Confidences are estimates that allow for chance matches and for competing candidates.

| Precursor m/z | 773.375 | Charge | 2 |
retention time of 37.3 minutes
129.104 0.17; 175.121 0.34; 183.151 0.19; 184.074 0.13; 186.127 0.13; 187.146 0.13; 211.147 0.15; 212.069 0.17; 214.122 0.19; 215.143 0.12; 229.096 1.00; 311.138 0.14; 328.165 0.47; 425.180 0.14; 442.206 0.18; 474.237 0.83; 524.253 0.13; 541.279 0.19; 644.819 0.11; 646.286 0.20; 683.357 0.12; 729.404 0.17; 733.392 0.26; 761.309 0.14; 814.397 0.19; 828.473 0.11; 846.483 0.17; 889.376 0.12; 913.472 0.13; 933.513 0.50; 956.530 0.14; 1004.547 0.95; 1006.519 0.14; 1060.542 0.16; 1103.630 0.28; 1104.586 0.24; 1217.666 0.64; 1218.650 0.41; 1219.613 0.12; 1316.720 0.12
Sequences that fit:
* ADAPMFVMGVNHEK	90%
Modifications: none
Elemental formula: C67H104N18O20S2
Intensity explained: 9%
Protein: Glyceraldehyde-3-phosphate dehydrogenase (GAPDH, P04406)
Residues: 126-139
Precursor neutral mass: 1544.735 Da
Termini: one end was not made by the enzyme
Order taken from the database: A1-A3, P4-M5, G9-K14
Peak assignments:
129.104 0.17 (y1-H2O); 175.121 0.34 (?); 183.151 0.19 (?); 184.074 0.13 (?); 186.127 0.13 (?); 187.146 0.13 (?); 211.147 0.15 (?); 212.069 0.17 (?); 214.122 0.19 (?); 215.143 0.12 (?); 229.096 1.00 (?); 311.138 0.14 (?); 328.165 0.47 (?); 425.180 0.14 (?); 442.206 0.18 (?); 474.237 0.83 (?); 524.253 0.13 (?); 541.279 0.19 (?); 644.819 0.11 (y11++); 646.286 0.20 (?); 683.357 0.12 (y6); 729.404 0.17 (?); 733.392 0.26 (?); 761.309 0.14 (?); 814.397 0.19 (y7); 828.473 0.11 (?); 846.483 0.17 (?); 889.376 0.12 (?); 913.472 0.13 (y8); 933.513 0.50 (?); 956.530 0.14 (?); 1004.547 0.95 (?); 1006.519 0.14 (?); 1060.542 0.16 (y9); 1103.630 0.28 (?); 1104.586 0.24 (?); 1217.666 0.64 (?); 1218.650 0.41 (?); 1219.613 0.12 (?); 1316.720 0.12 (?)

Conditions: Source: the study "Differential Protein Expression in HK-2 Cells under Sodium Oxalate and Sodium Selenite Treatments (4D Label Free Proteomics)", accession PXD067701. Source species: Homo sapiens. Sample details: strain: HK-2; material: cells. Protein cleavage by trypsin. Instrument used: Q Exactive. Fragmentation used: HCD.